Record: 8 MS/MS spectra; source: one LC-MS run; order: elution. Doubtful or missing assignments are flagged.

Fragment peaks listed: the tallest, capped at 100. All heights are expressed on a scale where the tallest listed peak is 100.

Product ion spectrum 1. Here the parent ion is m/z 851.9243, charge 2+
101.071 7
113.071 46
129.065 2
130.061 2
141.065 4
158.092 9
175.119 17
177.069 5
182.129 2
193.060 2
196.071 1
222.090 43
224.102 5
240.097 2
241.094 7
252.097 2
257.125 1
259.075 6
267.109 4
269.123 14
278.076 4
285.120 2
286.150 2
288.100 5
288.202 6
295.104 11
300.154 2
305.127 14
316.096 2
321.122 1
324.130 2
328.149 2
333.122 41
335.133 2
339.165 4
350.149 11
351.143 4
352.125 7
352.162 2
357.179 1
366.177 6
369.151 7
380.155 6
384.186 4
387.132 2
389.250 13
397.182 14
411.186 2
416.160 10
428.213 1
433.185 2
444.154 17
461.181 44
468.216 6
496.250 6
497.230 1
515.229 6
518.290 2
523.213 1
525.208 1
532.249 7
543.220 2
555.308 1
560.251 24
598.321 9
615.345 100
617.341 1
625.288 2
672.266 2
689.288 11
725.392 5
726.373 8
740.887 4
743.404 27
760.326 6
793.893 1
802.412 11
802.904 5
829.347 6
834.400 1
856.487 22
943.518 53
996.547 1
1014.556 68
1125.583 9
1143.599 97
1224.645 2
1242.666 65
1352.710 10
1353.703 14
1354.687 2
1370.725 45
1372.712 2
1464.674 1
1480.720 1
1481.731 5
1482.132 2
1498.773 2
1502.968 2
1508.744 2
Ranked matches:
  [Carbamidomethyl]-M[Oxidation]QQVEASLQPETLR | 75%
Identified fragments: y1+ at 175.119, y2+ at 288.202, y3+ at 389.250, y4+ at 518.290, y5+ at 615.345, y6+ at 743.404, y7+ at 856.487, y8+ at 943.518, y9+ at 1014.556, y10+ at 1143.599, y11+ at 1242.666, y12+ at 1370.725, y13+ at 1498.773, b2+ at 333.122, b3+ at 461.181, b4+ at 560.251, b5+ at 689.288, b6+ at 760.326, y1-NH3+ at 158.092, y5-NH3+ at 598.321, y6-H2O+ at 725.392, y6-NH3+ at 726.373, y9-H2O+ at 996.547, y10-H2O+ at 1125.583, y11-H2O+ at 1224.645, y12-H2O+ at 1352.710, y12-NH3+ at 1353.703, y13-H2O++ at 740.887, b2-CH4SO+ at 269.123, b2-NH3+ at 316.096, b3-CH4SO+ at 397.182, b3-NH3+ at 444.154, b4-CH4SO+ at 496.250, b4-NH3+ at 543.220, b5-CH4SO+ at 625.288, b5-NH3+ at 672.266, b7-H2O+ at 829.347, a1+ at 177.069, a2+ at 305.127, a3+ at 433.185, internal QQ at 257.125, internal VEA at 300.154, internal PET at 328.149, internal QVE-H2O at 339.165, internal QVE at 357.179, internal QVEA at 428.213, immonium Q at 101.071

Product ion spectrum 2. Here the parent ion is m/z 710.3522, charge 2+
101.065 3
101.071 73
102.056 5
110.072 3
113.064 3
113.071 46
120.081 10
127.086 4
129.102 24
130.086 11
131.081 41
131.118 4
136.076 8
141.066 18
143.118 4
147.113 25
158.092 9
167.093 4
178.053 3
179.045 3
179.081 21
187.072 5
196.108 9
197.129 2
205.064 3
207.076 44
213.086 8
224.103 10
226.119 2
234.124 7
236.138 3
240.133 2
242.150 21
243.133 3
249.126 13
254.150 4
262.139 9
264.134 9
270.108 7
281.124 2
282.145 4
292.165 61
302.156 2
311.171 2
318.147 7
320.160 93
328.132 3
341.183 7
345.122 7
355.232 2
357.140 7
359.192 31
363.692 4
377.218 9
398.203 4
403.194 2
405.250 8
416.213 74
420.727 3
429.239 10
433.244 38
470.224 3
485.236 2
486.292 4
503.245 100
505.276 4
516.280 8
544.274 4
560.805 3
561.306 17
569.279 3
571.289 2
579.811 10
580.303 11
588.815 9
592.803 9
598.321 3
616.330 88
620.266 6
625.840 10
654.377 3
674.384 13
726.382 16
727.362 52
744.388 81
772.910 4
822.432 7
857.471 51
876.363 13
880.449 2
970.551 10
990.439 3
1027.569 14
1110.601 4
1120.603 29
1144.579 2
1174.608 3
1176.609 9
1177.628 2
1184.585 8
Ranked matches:
  NMM[Oxidation]GLLQLSGPDK | 85%
  NM[Oxidation]MGLLQLSGPDK | 10%
Cleavage: one end was not made by the enzyme; Residues whose order the peaks leave open: N1-M2
Identified fragments, taking the likeliest candidate: y1+ at 147.113, y2+ at 262.139, y3+ at 359.192, y4+ at 416.213, y5+ at 503.245, y6+ at 616.330, y7+ at 744.388, y8+ at 857.471, y8++ at 429.239, y9+ at 970.551, y10+ at 1027.569, y11+ at 1174.608, y1-H2O+ at 129.102, y1-NH3+ at 130.086, y3-H2O+ at 341.183, y4-H2O+ at 398.203, y5-H2O+ at 485.236, y6-H2O+ at 598.321, y7-H2O+ at 726.382, y7-NH3+ at 727.362, y7-H2O++ at 363.692, y8-NH3++ at 420.727, internal M[Oxidation]G at 205.064, internal PD at 213.086, internal LQ at 242.150, internal GPD at 270.108, internal M[Oxidation]GL at 318.147, internal LLQ at 355.232, internal SGPD at 357.140, immonium Q at 101.071

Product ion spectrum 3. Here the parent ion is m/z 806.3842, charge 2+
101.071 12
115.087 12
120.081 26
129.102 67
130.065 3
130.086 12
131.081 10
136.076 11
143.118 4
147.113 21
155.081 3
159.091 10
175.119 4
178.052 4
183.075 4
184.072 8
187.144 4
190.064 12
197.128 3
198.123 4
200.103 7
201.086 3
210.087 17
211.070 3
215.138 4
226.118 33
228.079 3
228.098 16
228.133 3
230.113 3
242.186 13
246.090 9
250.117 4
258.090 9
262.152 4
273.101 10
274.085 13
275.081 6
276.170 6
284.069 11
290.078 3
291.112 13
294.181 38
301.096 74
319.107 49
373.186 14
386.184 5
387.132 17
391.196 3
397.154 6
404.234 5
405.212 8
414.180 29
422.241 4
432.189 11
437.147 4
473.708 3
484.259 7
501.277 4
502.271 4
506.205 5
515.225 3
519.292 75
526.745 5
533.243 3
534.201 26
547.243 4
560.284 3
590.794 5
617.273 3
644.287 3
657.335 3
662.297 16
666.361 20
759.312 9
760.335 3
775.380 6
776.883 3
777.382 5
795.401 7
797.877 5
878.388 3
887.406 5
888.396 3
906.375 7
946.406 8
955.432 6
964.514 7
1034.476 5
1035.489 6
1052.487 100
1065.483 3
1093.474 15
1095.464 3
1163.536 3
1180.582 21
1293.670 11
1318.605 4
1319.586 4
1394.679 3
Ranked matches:
  [Carbamidomethyl]-C[Carbamidomethyl]TLKPC[Carbamidomethyl]EFPQFK | 75%
Identified fragments: y1+ at 147.113, y2+ at 294.181, y3+ at 422.241, y4+ at 519.292, y5+ at 666.361, y6+ at 795.401, y7+ at 955.432, y8+ at 1052.487, y8++ at 526.745, y9+ at 1180.582, y9++ at 590.794, y10+ at 1293.670, b2+ at 319.107, b3+ at 432.189, b4+ at 560.284, b5+ at 657.335, b7+ at 946.406, b7++ at 473.708, b8+ at 1093.474, b8++ at 547.243, b10+ at 1318.605, y1-H2O+ at 129.102, y1-NH3+ at 130.086, y2-H2O+ at 276.170, y3-NH3+ at 405.212, y4-NH3+ at 502.271, y6-H2O+ at 777.382, y8-H2O+ at 1034.476, b2-H2O+ at 301.096, b3-H2O+ at 414.180, a1+ at 190.064, a2+ at 291.112, a8+ at 1065.483, prec-NH3++ at 797.877, internal TL-CO at 187.144, internal TL-H2O at 197.128, internal PQ-CO at 198.123, internal TL at 215.138, internal PQ at 226.118, internal LK at 242.186, internal PC[Carbamidomethyl] at 258.090, internal C[Carbamidomethyl]E at 290.078, internal FPQ at 373.186, internal KPC[Carbamidomethyl] at 386.184, internal PC[Carbamidomethyl]E at 387.132, internal C[Carbamidomethyl]EF at 437.147, internal KPC[Carbamidomethyl]E at 515.225, internal PC[Carbamidomethyl]EF at 534.201, internal PC[Carbamidomethyl]EFPQ at 759.312, immonium Q at 101.071, immonium F at 120.081

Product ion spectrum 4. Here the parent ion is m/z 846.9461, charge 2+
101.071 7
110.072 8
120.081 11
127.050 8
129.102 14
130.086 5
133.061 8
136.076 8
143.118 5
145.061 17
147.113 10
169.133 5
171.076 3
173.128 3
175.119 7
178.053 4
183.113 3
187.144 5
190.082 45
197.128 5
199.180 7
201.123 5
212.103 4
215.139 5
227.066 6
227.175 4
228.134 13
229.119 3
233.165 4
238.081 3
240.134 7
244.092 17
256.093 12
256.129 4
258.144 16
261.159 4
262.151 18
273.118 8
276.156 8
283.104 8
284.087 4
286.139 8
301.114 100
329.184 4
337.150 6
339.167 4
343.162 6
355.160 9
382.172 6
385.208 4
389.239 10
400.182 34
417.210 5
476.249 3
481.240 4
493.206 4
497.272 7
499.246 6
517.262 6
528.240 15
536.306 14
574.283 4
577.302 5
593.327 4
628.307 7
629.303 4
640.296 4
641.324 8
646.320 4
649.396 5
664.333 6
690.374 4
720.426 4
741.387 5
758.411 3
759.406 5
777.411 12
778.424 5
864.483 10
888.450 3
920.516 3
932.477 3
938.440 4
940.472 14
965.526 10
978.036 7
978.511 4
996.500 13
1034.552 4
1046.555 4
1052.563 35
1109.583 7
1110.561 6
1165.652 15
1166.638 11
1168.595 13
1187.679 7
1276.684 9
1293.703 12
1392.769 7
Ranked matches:
  [Carbamidomethyl]-DQVQISTGSALFIEK | 55%
  D[Carbamidomethyl]QVQISTGSALFIEK | 20%
Identified fragments, taking the likeliest candidate: y1+ at 147.113, y2+ at 276.156, y3+ at 389.239, y4+ at 536.306, y5+ at 649.396, y6+ at 720.426, y8+ at 864.483, y9+ at 965.526, y10+ at 1052.563, y11+ at 1165.652, y12+ at 1293.703, y13+ at 1392.769, b2+ at 301.114, b3+ at 400.182, b4+ at 528.240, b5+ at 641.324, y1-H2O+ at 129.102, y1-NH3+ at 130.086, y2-H2O+ at 258.144, y10-H2O+ at 1034.552, y12-NH3+ at 1276.684, b2-H2O+ at 283.104, b2-NH3+ at 284.087, b3-H2O+ at 382.172, a1+ at 145.061, a2+ at 273.118, internal IS-CO at 173.128, internal IS-H2O at 183.113, internal IS at 201.123, internal QV at 228.134, internal LF-CO at 233.165, internal LF at 261.159, internal QIS at 329.184, immonium Q at 101.071, immonium F at 120.081

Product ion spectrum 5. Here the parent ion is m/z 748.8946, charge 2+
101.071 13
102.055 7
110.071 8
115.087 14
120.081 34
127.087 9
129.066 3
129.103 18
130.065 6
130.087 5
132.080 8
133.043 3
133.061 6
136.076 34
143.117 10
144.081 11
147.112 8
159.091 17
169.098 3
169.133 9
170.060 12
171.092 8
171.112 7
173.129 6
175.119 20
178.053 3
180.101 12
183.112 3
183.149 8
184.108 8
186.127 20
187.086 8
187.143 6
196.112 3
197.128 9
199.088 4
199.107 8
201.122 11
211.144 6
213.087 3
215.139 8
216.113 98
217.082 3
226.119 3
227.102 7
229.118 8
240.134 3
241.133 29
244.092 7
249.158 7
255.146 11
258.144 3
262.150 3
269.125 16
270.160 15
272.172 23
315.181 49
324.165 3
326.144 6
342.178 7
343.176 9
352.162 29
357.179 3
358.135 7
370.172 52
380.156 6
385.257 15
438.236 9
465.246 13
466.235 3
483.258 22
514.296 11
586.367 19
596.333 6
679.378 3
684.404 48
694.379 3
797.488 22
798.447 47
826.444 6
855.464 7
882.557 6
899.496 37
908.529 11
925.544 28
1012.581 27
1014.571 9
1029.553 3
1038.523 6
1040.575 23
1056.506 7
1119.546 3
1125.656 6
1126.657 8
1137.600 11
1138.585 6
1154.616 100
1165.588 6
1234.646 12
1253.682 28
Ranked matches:
  [Carbamidomethyl]-WVNDQLGIELPR | 85%
Residues whose order the peaks leave open: G7-I8
Identified fragments: y1+ at 175.119, y2+ at 272.172, y3+ at 385.257, y4+ at 514.296, y6+ at 684.404, y7+ at 797.488, y8+ at 925.544, y9+ at 1040.575, y10+ at 1154.616, y11+ at 1253.682, b2+ at 343.176, y2-NH3+ at 255.146, y8-NH3+ at 908.529, y10-NH3+ at 1137.600, a1+ at 216.113, a2+ at 315.181, internal DQL at 357.179, internal NDQ at 358.135, immonium Q at 101.071, immonium E at 102.055, immonium W at 159.091

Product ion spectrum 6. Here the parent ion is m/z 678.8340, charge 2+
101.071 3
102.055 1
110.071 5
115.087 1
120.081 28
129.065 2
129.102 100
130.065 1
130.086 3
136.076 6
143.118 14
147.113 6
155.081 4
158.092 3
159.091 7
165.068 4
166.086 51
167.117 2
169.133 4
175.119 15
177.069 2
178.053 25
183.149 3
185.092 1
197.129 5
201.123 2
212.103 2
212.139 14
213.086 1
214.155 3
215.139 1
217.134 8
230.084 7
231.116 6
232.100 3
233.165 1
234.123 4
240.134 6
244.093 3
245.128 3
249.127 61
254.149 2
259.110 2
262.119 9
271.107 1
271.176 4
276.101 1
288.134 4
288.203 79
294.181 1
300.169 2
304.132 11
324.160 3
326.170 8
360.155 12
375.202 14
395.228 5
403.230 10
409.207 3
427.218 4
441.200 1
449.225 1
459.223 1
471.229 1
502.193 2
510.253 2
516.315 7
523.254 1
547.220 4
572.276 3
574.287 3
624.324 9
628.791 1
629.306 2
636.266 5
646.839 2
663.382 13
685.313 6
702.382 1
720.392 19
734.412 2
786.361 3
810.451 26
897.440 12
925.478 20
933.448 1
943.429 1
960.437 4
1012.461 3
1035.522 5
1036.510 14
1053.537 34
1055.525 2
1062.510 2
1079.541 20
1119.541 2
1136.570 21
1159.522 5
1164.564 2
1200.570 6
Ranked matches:
  [Carbamidomethyl]-VM[Oxidation]QDFFIDLR | 85%
Residues whose order the peaks leave open: none
Identified fragments: y1+ at 175.119, y2+ at 288.203, y3+ at 403.230, y4+ at 516.315, y5+ at 663.382, y6+ at 810.451, y7+ at 925.478, y8+ at 1053.537, y9+ at 1200.570, b2+ at 304.132, b4+ at 547.220, y1-NH3+ at 158.092, y2-NH3+ at 271.176, y8-H2O+ at 1035.522, y8-NH3+ at 1036.510, y9-CH4SO+ at 1136.570, b2-CH4SO+ at 240.134, a1+ at 129.102, prec-CH4SO++ at 646.839, internal QD at 244.093, internal M[Oxidation]Q at 276.101, internal DFFI at 523.254, immonium Q at 101.071, immonium F at 120.081

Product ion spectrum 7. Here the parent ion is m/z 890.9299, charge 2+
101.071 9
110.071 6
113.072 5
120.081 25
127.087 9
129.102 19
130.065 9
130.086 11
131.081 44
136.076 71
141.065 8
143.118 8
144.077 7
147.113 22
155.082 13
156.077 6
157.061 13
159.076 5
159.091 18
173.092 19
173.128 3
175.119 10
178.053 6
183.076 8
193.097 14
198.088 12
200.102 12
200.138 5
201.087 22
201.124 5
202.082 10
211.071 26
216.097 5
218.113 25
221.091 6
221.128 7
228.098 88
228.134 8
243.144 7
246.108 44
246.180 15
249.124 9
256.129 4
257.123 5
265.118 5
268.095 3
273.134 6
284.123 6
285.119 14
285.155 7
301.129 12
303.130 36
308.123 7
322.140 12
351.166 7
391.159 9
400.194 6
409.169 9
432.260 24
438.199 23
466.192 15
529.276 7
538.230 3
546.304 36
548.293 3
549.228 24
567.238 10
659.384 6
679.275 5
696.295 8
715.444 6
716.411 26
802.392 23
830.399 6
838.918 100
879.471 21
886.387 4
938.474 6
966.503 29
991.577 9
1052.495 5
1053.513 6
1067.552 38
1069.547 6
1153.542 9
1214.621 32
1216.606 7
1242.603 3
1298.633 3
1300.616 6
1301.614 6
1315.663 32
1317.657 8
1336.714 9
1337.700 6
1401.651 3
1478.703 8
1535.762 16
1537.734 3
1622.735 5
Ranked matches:
  [Carbamidomethyl]-TSGYTFTSYGINWVK | 90%
Residues whose order the peaks leave open: none
Identified fragments: y1+ at 147.113, y2+ at 246.180, y3+ at 432.260, y4+ at 546.304, y5+ at 659.384, y6+ at 716.411, y7+ at 879.471, y8+ at 966.503, y9+ at 1067.552, y10+ at 1214.621, y11+ at 1315.663, y13+ at 1535.762, b1+ at 159.076, b2+ at 246.108, b3+ at 303.130, b4+ at 466.192, b5+ at 567.238, y1-H2O+ at 129.102, y1-NH3+ at 130.086, y4-NH3+ at 529.276, y11-NH3+ at 1298.633, b2-H2O+ at 228.098, b3-H2O+ at 285.119, b5-H2O+ at 549.228, b6-H2O+ at 696.295, a1+ at 131.081, a2+ at 218.113, a4+ at 438.199, internal GY-CO at 193.097, internal IN-CO at 200.138, internal GY at 221.091, internal TF-CO at 221.128, internal IN at 228.134, internal TF at 249.124, internal YT at 265.118, internal NW-CO at 273.134, internal GIN at 285.155, internal NW at 301.129, internal SGY at 308.123, internal GYT at 322.140, internal NWV at 400.194, internal SGYT at 409.169, immonium F at 120.081, immonium Y at 136.076, immonium W at 159.091

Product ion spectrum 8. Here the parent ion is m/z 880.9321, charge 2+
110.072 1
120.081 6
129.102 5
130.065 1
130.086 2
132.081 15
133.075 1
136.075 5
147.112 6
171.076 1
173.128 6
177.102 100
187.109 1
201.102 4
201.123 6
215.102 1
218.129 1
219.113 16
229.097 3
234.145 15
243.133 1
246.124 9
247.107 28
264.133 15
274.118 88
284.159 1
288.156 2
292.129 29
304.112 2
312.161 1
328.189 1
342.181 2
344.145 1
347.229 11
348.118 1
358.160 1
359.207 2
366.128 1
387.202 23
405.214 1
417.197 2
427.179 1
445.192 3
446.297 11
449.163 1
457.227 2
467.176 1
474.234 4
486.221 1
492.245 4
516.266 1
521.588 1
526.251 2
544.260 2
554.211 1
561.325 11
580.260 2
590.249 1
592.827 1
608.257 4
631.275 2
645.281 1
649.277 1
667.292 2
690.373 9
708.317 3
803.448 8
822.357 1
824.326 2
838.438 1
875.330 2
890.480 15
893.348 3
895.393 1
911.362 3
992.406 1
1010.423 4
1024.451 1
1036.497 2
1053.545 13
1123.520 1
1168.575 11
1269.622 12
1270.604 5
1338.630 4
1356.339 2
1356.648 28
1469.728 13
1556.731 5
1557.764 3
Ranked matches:
  [Carbamidomethyl]-FSISTDYSLEDVLSK | 60%
Identified fragments: y1+ at 147.112, y2+ at 234.145, y3+ at 347.229, y4+ at 446.297, y5+ at 561.325, y6+ at 690.373, y7+ at 803.448, y8+ at 890.480, y9+ at 1053.545, y10+ at 1168.575, y11+ at 1269.622, y12+ at 1356.648, y13+ at 1469.728, b2+ at 292.129, b3+ at 405.214, b4+ at 492.245, b6+ at 708.317, y1-H2O+ at 129.102, y1-NH3+ at 130.086, y12-H2O+ at 1338.630, b2-H2O+ at 274.118, b3-H2O+ at 387.202, b4-H2O+ at 474.234, a1+ at 177.102, a2+ at 264.133, internal SI-CO at 173.128, internal DV-CO at 187.109, internal SI at 201.123, internal DV at 215.102, internal LE at 243.133, internal SIS at 288.156, internal STD at 304.112, internal DVL at 328.189, internal EDV at 344.145, internal DYS-H2O at 348.118, internal LED at 358.160, internal DYS at 366.128, internal ISTD at 417.197, internal SLED at 445.192, internal LEDV at 457.227, internal STDY at 467.176, immonium F at 120.081, immonium Y at 136.075

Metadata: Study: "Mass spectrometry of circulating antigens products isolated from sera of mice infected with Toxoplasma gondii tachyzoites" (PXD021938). The study looks for circulating Toxoplasma gondii antigens in the serum of mice with acute infection with the virulent RH strain. Serum taken 60 h after challenge was immunoprecipitated with anti-excretory-secretory antigen serum and the pulled-down proteins were identified by LC-MS/MS. The single run holds this one pull-down. Serum collected 60 h post-infection was depleted of antibodies with Protein G agarose, immunoprecipitated with anti-ESA mouse serum on Protein G beads, separated by 10% SDS-PAGE, and analysed by LC-MS/MS on a Q Exactive HF. Experimental condition: organism: Mus musculus infected with Toxoplasma gondii; material: serum; treatment: infection with T. gondii RH tachyzoites; time: 60 h post-infection; extract: immunoprecipitation with anti-ESA mouse serum, SDS-PAGE. The protein sample was treated with trypsin for digestion. The data come from Q Exactive HF.